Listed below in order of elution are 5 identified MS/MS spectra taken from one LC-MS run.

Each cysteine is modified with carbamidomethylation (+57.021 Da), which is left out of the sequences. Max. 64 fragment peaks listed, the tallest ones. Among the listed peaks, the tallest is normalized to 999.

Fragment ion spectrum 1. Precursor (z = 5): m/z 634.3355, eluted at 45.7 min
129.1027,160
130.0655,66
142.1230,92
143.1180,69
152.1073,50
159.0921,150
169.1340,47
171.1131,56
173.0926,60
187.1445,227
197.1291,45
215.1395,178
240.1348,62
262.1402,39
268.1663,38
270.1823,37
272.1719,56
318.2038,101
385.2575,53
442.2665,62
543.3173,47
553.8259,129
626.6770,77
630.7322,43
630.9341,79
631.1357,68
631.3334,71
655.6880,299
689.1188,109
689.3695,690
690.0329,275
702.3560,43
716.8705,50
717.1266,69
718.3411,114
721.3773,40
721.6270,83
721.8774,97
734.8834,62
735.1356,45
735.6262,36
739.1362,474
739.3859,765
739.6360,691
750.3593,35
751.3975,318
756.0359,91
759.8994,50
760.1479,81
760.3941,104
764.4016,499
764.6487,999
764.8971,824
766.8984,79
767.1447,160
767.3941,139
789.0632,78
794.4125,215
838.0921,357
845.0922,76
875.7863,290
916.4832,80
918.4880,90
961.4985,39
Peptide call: LTAEKLMEWTSLQNMRETRVDLHLPR, 99%
Formula: C137H227N41O41S2
Precursor mass error: +1.0 ppm
Precursor neutral mass: 3166.641 Da
Fragment matches:
689.3695 → y17^3
838.0921 → y20^3
751.3975 → y18^3
655.6880 → y16^3
875.7863 → y21^3
187.1445 → a2
794.4125 → y19^3
215.1395 → b2
159.0921 → imm W
553.8259 → y9^2
318.2038 → y5^2
918.4880 → y22^3
916.4832 → b8
630.9341 → parent-NH3^5
626.6770 → y15^3
845.0922 → b21^3
631.3334 → parent-NH3^5 13C2
631.1357 → parent-NH3^5 13C
442.2665 → internal AEKL
272.1719 → y2
385.2575 → y3
543.3173 → b5
197.1291 → b2-H2O
630.7322 → parent-H2O^5
961.4985 → y23^3
268.1663 → b3-H2O

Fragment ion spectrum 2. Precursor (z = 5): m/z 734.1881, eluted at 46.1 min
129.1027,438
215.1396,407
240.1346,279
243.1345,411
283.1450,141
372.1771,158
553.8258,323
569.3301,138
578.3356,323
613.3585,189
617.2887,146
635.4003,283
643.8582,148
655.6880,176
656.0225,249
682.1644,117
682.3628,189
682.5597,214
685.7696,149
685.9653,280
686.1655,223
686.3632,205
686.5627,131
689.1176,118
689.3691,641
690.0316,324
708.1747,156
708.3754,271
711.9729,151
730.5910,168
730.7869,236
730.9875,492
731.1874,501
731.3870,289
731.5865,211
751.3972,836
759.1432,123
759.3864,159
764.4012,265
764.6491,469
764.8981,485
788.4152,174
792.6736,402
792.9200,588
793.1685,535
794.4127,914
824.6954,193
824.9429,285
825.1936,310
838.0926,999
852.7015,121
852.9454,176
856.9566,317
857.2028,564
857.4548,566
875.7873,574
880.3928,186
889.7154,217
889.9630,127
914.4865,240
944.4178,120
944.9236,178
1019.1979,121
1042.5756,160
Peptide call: LEEKLTAEKLMEWTSLQNMRETRVDLHLPR, 90%
Formula: C159H264N46O49S2
Precursor mass error: +0.5 ppm
Precursor neutral mass: 3665.904 Da
Fragment matches:
838.0926 → y20^3
794.4127 → y19^3
751.3972 → y18^3
689.3691 → y17^3
875.7873 → y21^3
731.1874 → parent-NH3^5 13C2
730.9875 → parent-NH3^5 13C
243.1345 → b2
215.1396 → a2
578.3356 → b10^2
553.8258 → y9^2
731.3870 → parent-NH3^5 13C3
635.4003 → y5
708.3754 → b12^2
656.0225 → y16^3 13C
914.4865 → b8
730.7869 → parent-NH3^5
613.3585 → b5
655.6880 → y16^3
730.5910 → parent-H2O^5
1042.5756 → b9
759.3864 → b19^3
372.1771 → b3
643.8582 → b11^2
569.3301 → b10-H2O^2

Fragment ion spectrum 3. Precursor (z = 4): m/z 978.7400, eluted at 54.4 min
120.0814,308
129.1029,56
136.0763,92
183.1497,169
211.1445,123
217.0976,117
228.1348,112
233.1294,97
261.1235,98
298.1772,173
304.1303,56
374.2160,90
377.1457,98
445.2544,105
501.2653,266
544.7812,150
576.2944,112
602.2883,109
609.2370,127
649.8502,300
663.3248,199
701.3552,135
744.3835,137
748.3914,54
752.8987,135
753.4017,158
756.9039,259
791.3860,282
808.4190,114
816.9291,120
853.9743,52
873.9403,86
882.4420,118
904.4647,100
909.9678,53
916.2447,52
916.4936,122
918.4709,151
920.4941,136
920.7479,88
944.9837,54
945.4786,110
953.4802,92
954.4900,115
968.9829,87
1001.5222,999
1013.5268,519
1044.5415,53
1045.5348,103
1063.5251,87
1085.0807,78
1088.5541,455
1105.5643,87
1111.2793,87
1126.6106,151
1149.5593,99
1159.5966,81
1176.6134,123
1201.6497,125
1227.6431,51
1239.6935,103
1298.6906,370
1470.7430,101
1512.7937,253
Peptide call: QTIAHQQQQLTNLQMAAVTMGFGDPLSPLQSMAAQR with an M+1 precursor, 90%
Formula: C166H272N50O53S3
Precursor neutral mass: 3910.931 Da (M+1 peak)
Fragment matches:
1001.5222 → y9
1088.5541 → y10
1298.6906 → y12
120.0814 → imm F
649.8502 → y12^2
791.3860 → y7
501.2653 → y9^2
663.3248 → y6
298.1772 → internal PLS
183.1497 → internal PL-CO
753.4017 → b13^2 13C
544.7812 → y10^2
744.3835 → b13-NH3^2
752.8987 → b13^2
1201.6497 → y11
1176.6134 → b10
211.1445 → internal PL
816.9291 → b14^2
882.4420 → b15^2
808.4190 → b14-NH3^2
228.1348 → internal NL
576.2944 → y5
445.2544 → y4
1470.7430 → y14
904.4647 → y8
377.1457 → internal GFGD
953.4802 → b17^2
374.2160 → y3
1063.5251 → b9
873.9403 → b15-NH3^2
1159.5966 → b10-NH3
1044.5415 → b19-H2O^2

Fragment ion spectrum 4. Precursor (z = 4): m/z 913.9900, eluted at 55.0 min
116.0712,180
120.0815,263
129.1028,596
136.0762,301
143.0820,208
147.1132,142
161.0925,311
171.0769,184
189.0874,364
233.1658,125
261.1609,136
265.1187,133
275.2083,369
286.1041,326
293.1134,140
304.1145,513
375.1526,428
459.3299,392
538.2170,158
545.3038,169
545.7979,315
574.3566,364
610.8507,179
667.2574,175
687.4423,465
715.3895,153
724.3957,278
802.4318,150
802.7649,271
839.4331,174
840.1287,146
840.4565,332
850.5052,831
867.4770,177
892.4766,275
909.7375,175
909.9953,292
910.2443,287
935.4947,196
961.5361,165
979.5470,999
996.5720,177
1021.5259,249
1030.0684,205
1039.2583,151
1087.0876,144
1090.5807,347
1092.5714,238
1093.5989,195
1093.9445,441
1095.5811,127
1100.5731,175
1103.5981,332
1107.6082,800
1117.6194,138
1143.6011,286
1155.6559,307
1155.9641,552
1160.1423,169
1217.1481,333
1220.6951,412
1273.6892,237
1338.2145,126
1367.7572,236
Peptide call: STDAYELKIANKLFGEKTYLFLQEYLDAIKK, 99%
Formula: C171H266N38O50
Precursor mass error: -3.6 ppm
Precursor neutral mass: 3651.931 Da
Fragment matches:
979.5470 → y8
850.5052 → y7
1107.6082 → y9
129.1028 → y1-H2O
304.1145 → b3
687.4423 → y6
375.1526 → b4
1220.6951 → y10
459.3299 → y4
275.2083 → y2
574.3566 → y5
189.0874 → b2
1090.5807 → y9-NH3
1217.1481 → b21^2
1103.5981 → y18^2
286.1041 → b3-H2O
545.7979 → y9-NH3^2
161.0925 → a2
136.0762 → imm Y
909.9953 → parent-NH3^4 13C
910.2443 → parent-NH3^4 13C2
1143.6011 → b20^2
724.3957 → b13^2
120.0815 → imm F
1021.5259 → b9
1092.5714 → b10
1273.6892 → b22^2
1367.7572 → y11
1030.0684 → y17^2
1093.5989 → y27^3
171.0769 → b2-H2O
610.8507 → y10^2
667.2574 → b6
909.7375 → parent-NH3^4
1160.1423 → y19^2
545.3038 → y9-H2O^2
961.5361 → y8-H2O
538.2170 → b5
715.3895 → b13-H2O^2
1039.2583 → y26^3
147.1132 → y1
293.1134 → internal YE
261.1609 → internal LF
265.1187 → internal TY
233.1658 → internal LF-CO

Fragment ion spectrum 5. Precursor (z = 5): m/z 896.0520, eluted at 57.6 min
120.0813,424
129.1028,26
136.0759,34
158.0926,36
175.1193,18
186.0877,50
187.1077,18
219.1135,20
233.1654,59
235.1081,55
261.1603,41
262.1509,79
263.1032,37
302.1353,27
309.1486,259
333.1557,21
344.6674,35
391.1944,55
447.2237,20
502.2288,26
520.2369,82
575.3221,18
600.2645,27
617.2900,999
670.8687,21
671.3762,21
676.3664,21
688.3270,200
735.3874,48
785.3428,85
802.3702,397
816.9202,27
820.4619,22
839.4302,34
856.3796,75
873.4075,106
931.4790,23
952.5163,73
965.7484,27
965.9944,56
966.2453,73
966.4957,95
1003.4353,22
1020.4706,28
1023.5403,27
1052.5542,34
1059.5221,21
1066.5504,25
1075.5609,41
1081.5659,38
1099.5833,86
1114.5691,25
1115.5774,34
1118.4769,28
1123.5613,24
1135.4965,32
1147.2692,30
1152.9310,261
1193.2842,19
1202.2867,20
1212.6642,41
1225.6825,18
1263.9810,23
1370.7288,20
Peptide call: LFGEKTYLFLQEYLDAIKKFYQTSVESVDFANAPEESR, 99%
Formula: C207H307N47O64
Precursor mass error: +0.5 ppm
Precursor neutral mass: 4475.224 Da
Fragment matches:
617.2900 → y5
120.0813 → imm F
802.3702 → y7
1152.9310 → b29^3
309.1486 → y5^2
688.3270 → y6
873.4075 → y8
966.4957 → b16^2
1099.5833 → b9
785.3428 → y7-NH3
520.2369 → y4
262.1509 → y2
856.3796 → y8-NH3
952.5163 → b8
233.1654 → a2
391.1944 → y3
235.1081 → internal DF-CO
186.0877 → internal AN
735.3874 → b12^2
261.1603 → b2
1212.6642 → b10
1081.5659 → b27^3
263.1032 → internal DF
158.0926 → y1-NH3
344.6674 → y6^2
839.4302 → b7
136.0759 → imm Y
1052.5542 → b26^3
1135.4965 → y10
1020.4706 → y9
1118.4769 → y10-NH3
600.2645 → y5-NH3
816.9202 → b13^2
302.1353 → internal SVD
502.2288 → y4-H2O
333.1557 → internal FAN
676.3664 → b6
671.3762 → b11^2 13C
670.8687 → b11^2
447.2237 → b4
219.1135 → internal FA
575.3221 → b5
187.1077 → internal SV
175.1193 → y1

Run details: Organism(s): Homo sapiens. Digestion of the proteins employed trypsin. Frag. method: HCD.